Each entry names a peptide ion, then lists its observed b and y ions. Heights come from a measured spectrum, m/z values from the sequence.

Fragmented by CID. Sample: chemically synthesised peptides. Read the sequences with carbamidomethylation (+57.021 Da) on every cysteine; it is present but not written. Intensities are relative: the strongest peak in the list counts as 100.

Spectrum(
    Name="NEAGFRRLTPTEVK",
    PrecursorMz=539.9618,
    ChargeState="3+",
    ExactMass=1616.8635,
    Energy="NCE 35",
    mz=[246.181, 416.215, 523.281, 573.324, 622.331, 623.867, 686.852, 687.896, 736.386],
    int=[17, 2, 1, 1, 9, 2, 71, 100, 23],
    label=["y2", "b7^2+", "b9^2+", "y5", "b11^2+", "y10^2+", "b12^2+", "y12^2+", "b13^2+"]
)

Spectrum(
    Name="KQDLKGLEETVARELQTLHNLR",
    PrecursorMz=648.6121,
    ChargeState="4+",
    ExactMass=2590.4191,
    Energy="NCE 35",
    mz=[205.127, 243.140, 257.161, 270.156, 288.203, 294.503, 326.698, 332.198, 335.698, 372.188, 375.212, 377.222, 392.240, 402.246, 414.563, 427.246, 438.242, 441.251, 450.925, 456.761, 483.948, 485.272, 490.275, 497.793, 517.630, 521.282, 533.290, 539.305, 560.644, 562.315, 571.806, 603.659, 613.367, 621.340, 640.365, 641.353, 652.389, 656.859, 660.360, 670.388, 675.884, 685.048, 703.059, 725.418, 730.734, 734.910, 740.753, 753.437, 768.748, 775.942, 779.096, 783.472, 799.431, 806.443, 821.782, 840.463, 855.973, 881.495, 904.984, 912.515, 920.002, 961.526, 970.526, 990.037, 994.579, 1027.068, 1041.557, 1054.085, 1095.598, 1110.627, 1123.622, 1168.140],
    int=[1, 3, 2, 9, 5, 2, 3, 1, 1, 6, 3, 3, 3, 13, 2, 2, 3, 3, 3, 5, 6, 9, 3, 8, 14, 7, 5, 41, 13, 9, 13, 15, 40, 66, 100, 8, 4, 5, 14, 6, 15, 6, 31, 33, 22, 14, 42, 20, 8, 21, 80, 11, 9, 5, 77, 43, 21, 17, 33, 9, 4, 16, 16, 39, 2, 9, 3, 3, 1, 3, 2, 1],
    label=["b5^3+", "b4^2+", "b2", "y4^2+", "y2", "y7^3+", "y5^2+", "y8^3+", "b6^2+", "b3", "y9^3+", "y6^2+", "b7^2+", "y3", "b11^3+", "y10^3+", "b12^3+", "y7^2+", "y11^3+", "b8^2+", "y12^3+", "b4", "b13^3+", "y8^2+", "y13^3+", "b9^2+", "b14^3+", "y4", "y14^3+", "y9^2+", "b10^2+", "y15^3+", "b5", "b11^2+", "y10^2+", "y16^3+", "y5", "b12^2+", "y17^3+", "b6", "y11^2+", "b18^3+", "y18^3+", "y12^2+", "b19^3+", "b13^2+", "y19^3+", "y6", "b20^3+", "y13^2+", "y20^3+", "b7", "b14^2+", "b21^3+", "y21^3+", "y14^2+", "b15^2+", "y7", "y15^2+", "b8", "b16^2+", "y16^2+", "b17^2+", "y17^2+", "y8", "b18^2+", "b9", "y18^2+", "b19^2+", "y19^2+", "y9", "y20^2+"]
)

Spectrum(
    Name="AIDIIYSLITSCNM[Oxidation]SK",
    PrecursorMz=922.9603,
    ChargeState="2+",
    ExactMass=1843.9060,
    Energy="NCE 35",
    mz=[300.155, 381.180, 413.239, 478.712, 495.223, 526.324, 655.254, 660.302, 689.387, 716.844, 742.286, 773.386, 776.419, 830.900, 843.333, 887.442, 889.503, 956.418, 1002.587, 1069.502, 1103.635, 1156.534, 1190.667, 1319.597, 1350.697, 1432.681, 1464.740, 1611.776, 1698.808],
    int=[3, 3, 10, 3, 13, 8, 36, 8, 19, 5, 100, 13, 21, 13, 97, 25, 52, 51, 44, 21, 46, 36, 10, 25, 5, 8, 8, 10, 8],
    label=["b3", "y3", "b4", "y8^2+", "y4", "b5", "y5", "y11^2+", "b6", "y12^2+", "y6", "y13^2+", "b7", "y14^2+", "y7", "y15^2+", "b8", "y8", "b9", "y9", "b10", "y10", "b11", "y11", "b12", "y12", "b13", "b14", "b15"]
)

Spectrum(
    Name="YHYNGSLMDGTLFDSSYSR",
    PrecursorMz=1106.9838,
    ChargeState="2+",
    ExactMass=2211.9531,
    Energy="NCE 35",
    mz=[425.214, 464.193, 512.246, 578.236, 599.278, 635.257, 714.305, 722.289, 807.848, 818.370, 835.373, 861.374, 956.923, 966.414, 974.458, 1025.452, 1075.505, 1081.441, 1132.527, 1138.462, 1239.510, 1247.554, 1352.594, 1378.594, 1491.678, 1499.662, 1578.710, 1614.689, 1635.732, 1701.721, 1749.775, 1788.753, 1912.838, 1951.817],
    int=[2, 13, 3, 5, 42, 4, 18, 6, 2, 4, 16, 26, 7, 19, 19, 18, 9, 63, 100, 3, 8, 38, 14, 41, 20, 14, 12, 33, 26, 3, 32, 3, 52, 3],
    label=["y3", "b3", "y4", "b4", "y5", "b5", "y6", "b6", "b14^2+", "y15^2+", "b7", "y7", "y17^2+", "b8", "y8", "y18^2+", "y9", "b9", "y10", "b10", "b11", "y11", "b12", "y12", "y13", "b13", "y14", "b14", "y15", "b15", "y16", "b16", "y17", "b17"]
)

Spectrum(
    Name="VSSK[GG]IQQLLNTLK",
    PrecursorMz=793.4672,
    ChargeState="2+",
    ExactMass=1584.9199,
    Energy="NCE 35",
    mz=[260.197, 351.231, 361.245, 379.214, 415.261, 443.243, 475.287, 516.278, 535.832, 556.327, 588.372, 613.349, 629.362, 656.901, 663.872, 700.417, 701.456, 720.414, 743.933, 757.420, 829.514, 885.479, 957.573, 998.563, 1070.657, 1111.647, 1225.690, 1312.795, 1326.738, 1399.827, 1439.822],
    int=[7, 1, 15, 1, 2, 12, 48, 11, 2, 2, 40, 2, 45, 23, 9, 100, 38, 6, 31, 41, 37, 12, 87, 24, 50, 34, 14, 1, 9, 3, 9],
    label=["y2", "y6^2+", "y3", "b6^2+", "y7^2+", "b7^2+", "y4", "b4", "y9^2+", "b9^2+", "y5", "b10^2+", "b5", "y10^2+", "b11^2+", "y11^2+", "y6", "b12^2+", "y12^2+", "b6", "y7", "b7", "y8", "b8", "y9", "b9", "b10", "y10", "b11", "y11", "b12"]
)

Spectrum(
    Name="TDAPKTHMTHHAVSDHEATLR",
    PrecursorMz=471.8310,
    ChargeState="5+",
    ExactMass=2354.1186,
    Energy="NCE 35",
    mz=[217.082, 288.119, 363.698, 389.251, 412.542, 419.865, 443.544, 460.288, 505.577, 513.267, 514.262, 535.591, 543.919, 549.781, 560.764, 581.278, 589.330, 614.960, 618.310, 629.293, 657.659, 815.376],
    int=[5, 2, 4, 3, 12, 4, 3, 6, 1, 7, 11, 100, 5, 4, 8, 2, 7, 2, 1, 2, 1, 1],
    label=["b2", "b3", "y6^2+", "y3", "y11^3+", "b11^3+", "b12^3+", "y4", "b14^3+", "b5", "y9^2+", "y14^3+", "b15^3+", "y10^2+", "b10^2+", "y15^3+", "y5", "y16^3+", "y11^2+", "b11^2+", "y17^3+", "b15^2+"]
)

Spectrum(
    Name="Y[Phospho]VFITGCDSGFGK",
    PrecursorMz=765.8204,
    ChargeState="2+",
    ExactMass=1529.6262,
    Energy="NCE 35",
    mz=[343.105, 351.203, 408.224, 464.695, 490.174, 495.256, 594.771, 603.258, 610.283, 644.306, 704.305, 827.335, 921.358, 928.383, 1036.385, 1041.467, 1123.417, 1180.438, 1188.535, 1327.506, 1384.528],
    int=[16, 1, 3, 2, 43, 6, 23, 22, 5, 3, 20, 49, 4, 100, 4, 36, 2, 2, 28, 7, 2],
    label=["b2", "y3", "y4", "y9^2+", "b3", "y5", "y11^2+", "b4", "y6", "y12^2+", "b5", "y8", "b7", "y9", "b8", "y10", "b9", "b10", "y11", "b11", "b12"]
)

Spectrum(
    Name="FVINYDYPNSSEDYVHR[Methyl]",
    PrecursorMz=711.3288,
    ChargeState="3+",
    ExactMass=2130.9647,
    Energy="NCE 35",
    mz=[247.144, 360.228, 474.271, 609.281, 637.334, 690.813, 748.326, 752.361, 829.858, 886.879, 915.425, 943.421, 992.955, 1217.555],
    int=[8, 2, 2, 16, 4, 16, 35, 2, 30, 32, 1, 100, 2, 2],
    label=["b2", "b3", "b4", "y10^2+", "b5", "y11^2+", "y12^2+", "b6", "y13^2+", "y14^2+", "b7", "y15^2+", "y16^2+", "y10"]
)

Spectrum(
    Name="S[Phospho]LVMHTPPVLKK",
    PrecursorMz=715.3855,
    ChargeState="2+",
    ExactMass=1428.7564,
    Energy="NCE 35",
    mz=[275.208, 341.237, 375.156, 380.158, 388.292, 391.760, 460.290, 472.209, 487.360, 511.199, 525.810, 575.344, 578.285, 584.413, 631.886, 642.333, 648.258, 681.466, 749.305, 782.513, 846.358, 919.572, 1042.479, 1050.613, 1155.563, 1283.658],
    int=[11, 17, 4, 26, 10, 2, 14, 10, 9, 6, 19, 69, 7, 22, 48, 15, 32, 100, 29, 36, 8, 40, 22, 31, 23, 12],
    label=["y2", "y6^2+", "b6^2+", "b3", "y3", "y7^2+", "y8^2+", "b8^2+", "y4", "b4", "y9^2+", "y10^2+", "b10^2+", "y5", "y11^2+", "b11^2+", "b5", "y6", "b6", "y7", "b7", "y8", "b9", "y9", "b10", "b11"]
)

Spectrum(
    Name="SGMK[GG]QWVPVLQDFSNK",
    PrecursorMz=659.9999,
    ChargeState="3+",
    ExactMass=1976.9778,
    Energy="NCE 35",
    mz=[261.156, 276.101, 348.188, 416.692, 426.217, 466.226, 495.256, 514.753, 518.239, 524.277, 564.287, 573.811, 610.283, 620.829, 646.298, 684.858, 730.880, 738.342, 742.372, 815.906, 832.377, 851.426, 859.422, 916.443, 917.469, 931.445, 950.494, 1047.547, 1127.567],
    int=[1, 2, 2, 3, 3, 39, 3, 3, 3, 100, 9, 7, 6, 9, 5, 3, 2, 14, 2, 4, 9, 11, 4, 3, 2, 47, 2, 63, 2],
    label=["y2", "b3", "y3", "b6^2+", "y7^2+", "b7^2+", "y4", "b8^2+", "b4", "y9^2+", "b9^2+", "y10^2+", "y5", "b10^2+", "b5", "b11^2+", "y12^2+", "y6", "b12^2+", "b13^2+", "b6", "y7", "b14^2+", "b15^2+", "y14^2+", "b7", "y8", "y9", "b9"]
)

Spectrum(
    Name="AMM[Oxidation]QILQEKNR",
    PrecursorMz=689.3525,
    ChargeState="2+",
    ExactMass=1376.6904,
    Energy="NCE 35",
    mz=[289.162, 417.257, 478.179, 514.796, 546.299, 588.314, 591.263, 653.834, 674.358, 704.347, 787.442, 900.526, 961.448, 1028.585, 1203.586],
    int=[17, 33, 17, 17, 42, 92, 17, 17, 58, 17, 100, 33, 17, 25, 8],
    label=["y2", "y3", "b4", "y8^2+", "y4", "y9^2+", "b5", "y10^2+", "y5", "b6", "y6", "y7", "b8", "y8", "b10"]
)

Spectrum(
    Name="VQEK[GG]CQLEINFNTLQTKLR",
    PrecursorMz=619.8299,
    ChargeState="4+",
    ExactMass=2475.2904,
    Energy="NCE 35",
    mz=[228.134, 288.203, 357.177, 374.221, 380.176, 430.272, 444.206, 449.930, 487.293, 492.944, 500.748, 517.346, 530.638, 560.827, 565.269, 599.315, 626.668, 645.404, 674.391, 678.832, 707.381, 730.372, 738.912, 750.395, 758.488, 759.345, 793.081, 795.454, 859.536, 887.404, 939.499, 973.579, 1000.488],
    int=[7, 1, 5, 1, 2, 1, 5, 2, 13, 3, 14, 2, 3, 10, 7, 5, 4, 5, 61, 2, 19, 5, 100, 72, 2, 3, 5, 30, 7, 3, 3, 2, 1],
    label=["b2", "y2", "b3", "y9^3+", "b5^2+", "y7^2+", "b6^2+", "y11^3+", "y8^2+", "y12^3+", "b7^2+", "y4", "y13^3+", "y9^2+", "b8^2+", "b4", "y15^3+", "y5", "y11^2+", "b10^2+", "y16^3+", "b17^3+", "y12^2+", "y17^3+", "y6", "b5", "y18^3+", "y13^2+", "y7", "b6", "y15^2+", "y8", "b7"]
)